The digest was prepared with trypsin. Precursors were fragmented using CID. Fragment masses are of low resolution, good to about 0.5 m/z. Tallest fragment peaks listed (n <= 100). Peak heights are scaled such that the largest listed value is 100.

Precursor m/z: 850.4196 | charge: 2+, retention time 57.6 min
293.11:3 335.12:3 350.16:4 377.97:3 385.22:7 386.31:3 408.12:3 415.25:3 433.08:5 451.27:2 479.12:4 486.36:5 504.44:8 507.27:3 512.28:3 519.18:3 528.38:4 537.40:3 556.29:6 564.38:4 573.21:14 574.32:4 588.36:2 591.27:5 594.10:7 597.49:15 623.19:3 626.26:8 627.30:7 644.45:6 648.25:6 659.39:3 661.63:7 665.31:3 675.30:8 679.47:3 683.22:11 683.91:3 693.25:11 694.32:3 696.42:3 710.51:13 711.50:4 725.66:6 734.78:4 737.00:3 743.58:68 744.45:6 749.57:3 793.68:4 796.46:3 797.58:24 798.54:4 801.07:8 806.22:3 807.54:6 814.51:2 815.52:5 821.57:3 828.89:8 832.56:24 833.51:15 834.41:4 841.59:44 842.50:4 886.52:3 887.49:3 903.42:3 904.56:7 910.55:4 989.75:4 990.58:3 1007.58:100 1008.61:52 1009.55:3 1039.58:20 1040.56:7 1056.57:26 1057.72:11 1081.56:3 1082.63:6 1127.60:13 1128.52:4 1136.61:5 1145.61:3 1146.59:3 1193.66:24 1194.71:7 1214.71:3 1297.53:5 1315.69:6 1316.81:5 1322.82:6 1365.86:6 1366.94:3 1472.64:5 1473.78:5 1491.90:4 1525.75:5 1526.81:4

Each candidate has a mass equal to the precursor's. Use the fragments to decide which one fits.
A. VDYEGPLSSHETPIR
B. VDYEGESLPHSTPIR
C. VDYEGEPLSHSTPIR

Which one? C, VDYEGEPLSHSTPIR. Matching the b and y ions to the spectrum gives 16 for A, 23 for B and 25 for C.

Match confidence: 99%
Peak assignments:
385.22 y3
486.36 y4
573.21 y5
710.51 y6
797.58 y7
910.55 y8
1007.58 y9
1136.61 y10
1193.66 y11
597.49 y11^2
1322.82 y12
743.58 y13^2
801.07 y14^2
507.27 b4
693.25 b6
903.42 b8
1127.60 b10
1214.71 b11
1315.69 b12
1525.75 b14
675.30 b6-H2O
1297.53 b12-H2O
350.16 a3
665.31 a6
841.59 precursor-H2O^2
574.32 y5 isotope
694.32 b6 isotope
711.50 y6 isotope
798.54 y7 isotope
1008.61 y9 isotope
1128.52 b10 isotope
1194.71 y11 isotope
1316.81 b12 isotope
1526.81 b14 isotope